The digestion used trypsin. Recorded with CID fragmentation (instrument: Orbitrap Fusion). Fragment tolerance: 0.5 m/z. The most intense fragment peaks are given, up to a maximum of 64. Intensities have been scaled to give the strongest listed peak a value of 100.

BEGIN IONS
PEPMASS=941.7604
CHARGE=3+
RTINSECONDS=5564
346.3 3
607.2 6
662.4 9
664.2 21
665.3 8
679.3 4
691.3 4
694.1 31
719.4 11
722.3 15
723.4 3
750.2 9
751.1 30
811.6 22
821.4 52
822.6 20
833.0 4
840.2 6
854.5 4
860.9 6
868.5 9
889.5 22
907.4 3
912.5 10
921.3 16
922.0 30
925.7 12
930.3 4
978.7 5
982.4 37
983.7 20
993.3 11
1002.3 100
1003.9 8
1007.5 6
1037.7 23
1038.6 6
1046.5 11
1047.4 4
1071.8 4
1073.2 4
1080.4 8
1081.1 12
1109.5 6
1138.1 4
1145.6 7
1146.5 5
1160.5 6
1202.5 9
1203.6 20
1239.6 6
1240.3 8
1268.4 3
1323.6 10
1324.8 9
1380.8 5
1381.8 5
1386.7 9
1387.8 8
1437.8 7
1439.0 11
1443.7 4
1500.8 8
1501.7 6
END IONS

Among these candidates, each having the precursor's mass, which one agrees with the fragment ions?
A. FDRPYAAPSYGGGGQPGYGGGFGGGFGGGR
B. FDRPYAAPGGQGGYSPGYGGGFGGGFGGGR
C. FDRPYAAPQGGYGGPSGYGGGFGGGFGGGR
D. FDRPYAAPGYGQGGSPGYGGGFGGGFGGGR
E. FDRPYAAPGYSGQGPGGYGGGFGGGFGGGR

C - FDRPYAAPQGGYGGPSGYGGGFGGGFGGGR. The b and y ions that match come to 23 for A, 28 for B, 37 for C, 35 for D and 24 for E.

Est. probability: 0.99
Identified fragments: 346.3: y4; 607.2: y7; 662.4: b12(2+); 664.2: y8; 665.3: y8 M+1; 679.3: b5; 694.1: y16(2+); 719.4: b14(2+); 722.3: y17(2+); 751.1: y18(2+); 811.6: b16(2+); 821.4: b7; 822.6: b7 M+1; 860.9: y20(2+); 868.5: y10; 889.5: y21(2+); 907.4: y11-H2O; 912.5: b18-H2O(2+); 921.3: b18(2+); 978.7: b20(2+); 982.4: y12; 1002.3: y23(2+); 1037.7: y24(2+); 1046.5: b9; 1047.4: b9 M+1; 1073.2: y25(2+); 1080.4: b22(2+); 1109.5: b23(2+); 1145.6: y13; 1146.5: y13 M+1; 1160.5: b11; 1202.5: y14; 1239.6: b26(2+); 1323.6: b12; 1324.8: b12 M+1; 1380.8: b13; 1381.8: b13 M+1; 1386.7: y16; 1387.8: y16 M+1; 1437.8: b14; 1443.7: y17; 1500.8: y18; 1501.7: y18 M+1